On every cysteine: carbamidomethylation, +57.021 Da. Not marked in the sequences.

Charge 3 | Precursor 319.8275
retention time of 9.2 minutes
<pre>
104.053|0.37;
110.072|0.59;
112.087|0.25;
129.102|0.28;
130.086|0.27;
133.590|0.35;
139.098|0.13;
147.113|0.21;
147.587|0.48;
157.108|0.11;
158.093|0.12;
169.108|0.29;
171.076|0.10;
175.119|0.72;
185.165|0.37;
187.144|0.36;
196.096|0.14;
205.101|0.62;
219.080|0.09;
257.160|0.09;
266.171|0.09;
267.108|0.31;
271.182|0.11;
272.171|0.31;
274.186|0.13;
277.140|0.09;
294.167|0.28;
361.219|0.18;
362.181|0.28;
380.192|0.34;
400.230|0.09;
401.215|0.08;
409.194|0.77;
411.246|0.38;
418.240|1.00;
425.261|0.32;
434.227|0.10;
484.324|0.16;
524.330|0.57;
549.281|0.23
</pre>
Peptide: RHDMGSVR, very high
Modifications: none
Chemical formula: C37H64N16O12S
Monoisotopic mass: 956.4610 Da
Matched intensity: 55%
Cleavages seen: 6 of 7
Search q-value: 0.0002
Neutral mass: 956.461 Da
Interpreted peaks:
<pre>
104.053|0.37 [imm(M)];
110.072|0.59 [imm(H)];
112.087|0.25 [imm(R-NH3)];
129.102|0.28 [n/a];
130.086|0.27 [n/a];
133.590|0.35 [n/a];
139.098|0.13 [n/a];
147.113|0.21 [n/a];
147.587|0.48 [b2++];
157.108|0.11 [y1-H2O];
158.093|0.12 [y1-NH3];
169.108|0.29 [n/a];
171.076|0.10 [n/a];
175.119|0.72 [y1];
185.165|0.37 [n/a];
187.144|0.36 [n/a];
196.096|0.14 [b3-H2O++];
205.101|0.62 [b3++];
219.080|0.09 [n/a];
257.160|0.09 [y2-NH3];
266.171|0.09 [a2];
267.108|0.31 [n/a];
271.182|0.11 [n/a];
272.171|0.31 [n/a];
274.186|0.13 [y2];
277.140|0.09 [b2-NH3];
294.167|0.28 [b2];
361.219|0.18 [y3];
362.181|0.28 [n/a];
380.192|0.34 [n/a];
400.230|0.09 [y4-H2O];
401.215|0.08 [y4-NH3];
409.194|0.77 [b3];
411.246|0.38 [n/a];
418.240|1.00 [y4];
425.261|0.32 [n/a];
434.227|0.10 [n/a];
484.324|0.16 [n/a];
524.330|0.57 [n/a];
549.281|0.23 [y5]
</pre>

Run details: Proteolysis: trypsin. Instrument: Q Exactive HF; fragmentation: HCD.